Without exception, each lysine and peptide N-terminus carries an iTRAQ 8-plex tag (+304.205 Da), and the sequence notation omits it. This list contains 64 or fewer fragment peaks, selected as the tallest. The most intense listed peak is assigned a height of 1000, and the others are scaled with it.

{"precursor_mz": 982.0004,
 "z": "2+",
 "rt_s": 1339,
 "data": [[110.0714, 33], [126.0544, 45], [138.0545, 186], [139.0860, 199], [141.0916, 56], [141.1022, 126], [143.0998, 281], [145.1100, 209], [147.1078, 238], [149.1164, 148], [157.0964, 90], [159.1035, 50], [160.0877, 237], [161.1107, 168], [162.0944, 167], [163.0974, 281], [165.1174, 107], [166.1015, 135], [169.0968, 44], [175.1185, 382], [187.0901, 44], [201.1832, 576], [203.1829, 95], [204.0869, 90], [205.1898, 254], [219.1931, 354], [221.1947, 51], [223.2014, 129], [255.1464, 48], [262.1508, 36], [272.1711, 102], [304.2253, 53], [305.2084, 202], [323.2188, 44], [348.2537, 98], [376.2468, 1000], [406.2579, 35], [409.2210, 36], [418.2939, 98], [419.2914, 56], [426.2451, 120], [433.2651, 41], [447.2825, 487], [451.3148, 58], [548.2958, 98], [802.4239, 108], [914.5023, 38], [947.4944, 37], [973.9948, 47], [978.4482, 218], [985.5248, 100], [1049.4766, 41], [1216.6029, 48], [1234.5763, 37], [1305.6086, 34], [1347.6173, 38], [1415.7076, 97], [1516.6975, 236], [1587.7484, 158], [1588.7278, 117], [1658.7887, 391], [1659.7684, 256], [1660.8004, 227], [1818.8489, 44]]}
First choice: AAPNAGQAPPMSMYPR
Estimated probability: 90%
Mods: only the fixed ones
Source protein: Nuclear receptor coactivator 5 (A0A3Q1EL32)
Location: 609-624
Observed mass: 1961.986 Da
Fragment matches:
| m/z | ion |
|---|---|
| 376.2468 | b1 |
| 447.2825 | b2 |
| 175.1185 | y1 |
| 1516.6975 | y14 |
| 978.4482 | y8 |
| 1587.7484 | y15 |
| 272.1711 | y2 |
| 985.5248 | b8 |
| 348.2537 | a1 |
| 419.2914 | a2 |
| 255.1464 | y2-NH3 |
| 1049.4766 | y9 |
| 914.5023 | b7 |
| 1234.5763 | y11 |
| 1305.6086 | y12 |

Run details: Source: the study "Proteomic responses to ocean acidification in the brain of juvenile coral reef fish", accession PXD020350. Species of origin: Acanthochromis polyacanthus. Recorded for this sample: material: whole brain; time: juvenile, 5 weeks old; extract: protein, tryptic peptides, SCX fractionated; mixed channels: control and elevated CO2 (short-term, long-term, inter-generational) for sensitive and tolerant parental phenotypes. Proteins were cut into peptides with trypsin. Data acquired on Q Exactive HF.